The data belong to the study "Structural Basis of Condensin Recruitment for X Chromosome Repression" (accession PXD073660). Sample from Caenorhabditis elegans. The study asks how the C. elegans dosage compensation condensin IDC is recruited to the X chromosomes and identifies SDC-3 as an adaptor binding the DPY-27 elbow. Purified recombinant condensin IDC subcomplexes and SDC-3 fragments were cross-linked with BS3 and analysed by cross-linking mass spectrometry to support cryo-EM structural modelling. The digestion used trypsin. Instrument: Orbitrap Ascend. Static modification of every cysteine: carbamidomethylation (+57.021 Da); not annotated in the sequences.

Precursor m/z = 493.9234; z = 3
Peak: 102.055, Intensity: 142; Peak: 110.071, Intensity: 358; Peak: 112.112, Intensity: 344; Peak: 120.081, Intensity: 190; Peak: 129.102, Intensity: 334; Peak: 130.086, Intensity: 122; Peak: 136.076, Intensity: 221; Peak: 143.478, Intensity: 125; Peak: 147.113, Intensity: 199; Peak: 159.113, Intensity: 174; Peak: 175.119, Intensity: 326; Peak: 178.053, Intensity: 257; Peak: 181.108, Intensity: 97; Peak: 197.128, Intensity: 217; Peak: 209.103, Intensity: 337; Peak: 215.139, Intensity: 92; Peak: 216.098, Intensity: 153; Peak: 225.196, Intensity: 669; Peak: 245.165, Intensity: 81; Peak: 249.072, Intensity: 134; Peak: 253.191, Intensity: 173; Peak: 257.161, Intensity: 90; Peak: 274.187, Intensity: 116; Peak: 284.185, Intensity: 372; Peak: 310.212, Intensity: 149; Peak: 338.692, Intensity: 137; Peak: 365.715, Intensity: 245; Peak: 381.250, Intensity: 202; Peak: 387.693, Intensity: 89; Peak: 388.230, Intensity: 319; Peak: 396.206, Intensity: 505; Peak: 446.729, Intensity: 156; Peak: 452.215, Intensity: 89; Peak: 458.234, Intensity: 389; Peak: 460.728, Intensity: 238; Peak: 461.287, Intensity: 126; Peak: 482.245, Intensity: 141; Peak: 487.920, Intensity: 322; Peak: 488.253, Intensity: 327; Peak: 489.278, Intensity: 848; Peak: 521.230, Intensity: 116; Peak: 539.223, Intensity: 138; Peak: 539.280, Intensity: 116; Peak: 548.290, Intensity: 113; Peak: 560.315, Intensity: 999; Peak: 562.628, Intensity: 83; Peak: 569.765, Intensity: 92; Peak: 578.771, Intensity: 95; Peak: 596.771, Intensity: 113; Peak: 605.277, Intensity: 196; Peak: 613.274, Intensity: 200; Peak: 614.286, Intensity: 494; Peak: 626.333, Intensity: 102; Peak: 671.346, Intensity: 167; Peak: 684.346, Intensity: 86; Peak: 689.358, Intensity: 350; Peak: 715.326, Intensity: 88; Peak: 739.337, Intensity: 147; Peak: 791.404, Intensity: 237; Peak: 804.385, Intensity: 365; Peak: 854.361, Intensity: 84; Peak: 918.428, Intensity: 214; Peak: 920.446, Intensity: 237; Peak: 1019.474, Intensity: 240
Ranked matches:
1. [Delta:H(2)C(2)]-LLAHTNDEATNVR - 75%
Neutral mass: 1478.748 Da
What each peak is:
Peak: 102.055, Intensity: 142 <E immonium>; Peak: 110.071, Intensity: 358 <H immonium>; Peak: 112.112, Intensity: 344 <a1>; Peak: 120.081, Intensity: 190 <?>; Peak: 129.102, Intensity: 334 <?>; Peak: 130.086, Intensity: 122 <?>; Peak: 136.076, Intensity: 221 <?>; Peak: 143.478, Intensity: 125 <?>; Peak: 147.113, Intensity: 199 <?>; Peak: 159.113, Intensity: 174 <?>; Peak: 175.119, Intensity: 326 <y1>; Peak: 178.053, Intensity: 257 <?>; Peak: 181.108, Intensity: 97 <internal AH-CO>; Peak: 197.128, Intensity: 217 <?>; Peak: 209.103, Intensity: 337 <internal AH>; Peak: 215.139, Intensity: 92 <?>; Peak: 216.098, Intensity: 153 <internal TN>; Peak: 225.196, Intensity: 669 <a2>; Peak: 245.165, Intensity: 81 <?>; Peak: 249.072, Intensity: 134 <?>; Peak: 253.191, Intensity: 173 <b2>; Peak: 257.161, Intensity: 90 <y2-NH3>; Peak: 274.187, Intensity: 116 <y2>; Peak: 284.185, Intensity: 372 <?>; Peak: 310.212, Intensity: 149 <?>; Peak: 338.692, Intensity: 137 <b6 2+>; Peak: 365.715, Intensity: 245 <?>; Peak: 381.250, Intensity: 202 <?>; Peak: 387.693, Intensity: 89 <b7-NH3 2+>; Peak: 388.230, Intensity: 319 <y3>; Peak: 396.206, Intensity: 505 <b7 2+>; Peak: 446.729, Intensity: 156 <?>; Peak: 452.215, Intensity: 89 <b8-NH3 2+>; Peak: 458.234, Intensity: 389 <?>; Peak: 460.728, Intensity: 238 <b8 2+>; Peak: 461.287, Intensity: 126 <b4>; Peak: 482.245, Intensity: 141 <?>; Peak: 487.920, Intensity: 322 <p-H2O 3+>; Peak: 488.253, Intensity: 327 <p-NH3 3+>; Peak: 489.278, Intensity: 848 <y4>; Peak: 521.230, Intensity: 116 <?>; Peak: 539.223, Intensity: 138 <?>; Peak: 539.280, Intensity: 116 <?>; Peak: 548.290, Intensity: 113 <?>; Peak: 560.315, Intensity: 999 <y5>; Peak: 562.628, Intensity: 83 <?>; Peak: 569.765, Intensity: 92 <y10-H2O 2+>; Peak: 578.771, Intensity: 95 <y10 2+>; Peak: 596.771, Intensity: 113 <?>; Peak: 605.277, Intensity: 196 <?>; Peak: 613.274, Intensity: 200 <?>; Peak: 614.286, Intensity: 494 <y11 2+>; Peak: 626.333, Intensity: 102 <?>; Peak: 671.346, Intensity: 167 <y6-H2O>; Peak: 684.346, Intensity: 86 <?>; Peak: 689.358, Intensity: 350 <y6>; Peak: 715.326, Intensity: 88 <?>; Peak: 739.337, Intensity: 147 <?>; Peak: 791.404, Intensity: 237 <b7>; Peak: 804.385, Intensity: 365 <y7>; Peak: 854.361, Intensity: 84 <?>; Peak: 918.428, Intensity: 214 <y8>; Peak: 920.446, Intensity: 237 <b8>; Peak: 1019.474, Intensity: 240 <y9>